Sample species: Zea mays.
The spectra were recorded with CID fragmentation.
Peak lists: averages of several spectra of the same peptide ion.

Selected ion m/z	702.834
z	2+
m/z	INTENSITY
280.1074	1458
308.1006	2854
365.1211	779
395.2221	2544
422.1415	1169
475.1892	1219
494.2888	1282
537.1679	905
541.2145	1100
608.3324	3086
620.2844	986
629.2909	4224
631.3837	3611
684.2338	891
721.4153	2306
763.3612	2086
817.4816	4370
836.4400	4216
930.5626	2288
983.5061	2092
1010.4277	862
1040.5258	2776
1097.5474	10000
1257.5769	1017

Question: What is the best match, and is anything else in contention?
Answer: FC(+57.02)GGFDINVFTK
Confidence: firm, 99%

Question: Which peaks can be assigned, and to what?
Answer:
- 280.1074: a2
- 308.1006: b2
- 365.1211: b3
- 395.2221: y3
- 422.1415: b4
- 494.2888: y4
- 608.3324: y5
- 620.2844: y11-18^2+
- 629.2909: y11^2+
- 684.2338: b6
- 721.4153: y6
- 836.4400: y7
- 983.5061: y8
- 1010.4277: b9
- 1040.5258: y9
- 1097.5474: y10
- 1257.5769: y11

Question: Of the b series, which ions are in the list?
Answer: b2, b3, b4, b6 and b9.

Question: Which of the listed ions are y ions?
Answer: y3, y4, y5, y6, y7, y8, y9, y10 and y11.